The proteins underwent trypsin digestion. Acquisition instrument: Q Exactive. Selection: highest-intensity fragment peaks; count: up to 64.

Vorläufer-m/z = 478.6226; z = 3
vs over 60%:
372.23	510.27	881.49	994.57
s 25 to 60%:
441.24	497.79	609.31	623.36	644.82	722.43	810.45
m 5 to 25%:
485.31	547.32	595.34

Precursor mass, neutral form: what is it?
1432.846 Da, found by subtracting 1.00728 from the m/z and multiplying the difference by 3.

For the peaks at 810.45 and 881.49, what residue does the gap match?
A difference of 71.04 is observed; it matches alanine (A), residue mass 71.04.

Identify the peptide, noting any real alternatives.
NILVIASTHIPQK (very high, 99%)

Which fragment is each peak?
372.23	y3
441.24	y8^2+
485.31	y4
497.79	y9^2+
547.32	y10^2+
810.45	y7
881.49	y8
994.57	y9

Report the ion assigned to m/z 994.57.
m/z 994.57 = y9; the last 9 residues (IASTHIPQK), charge 1+.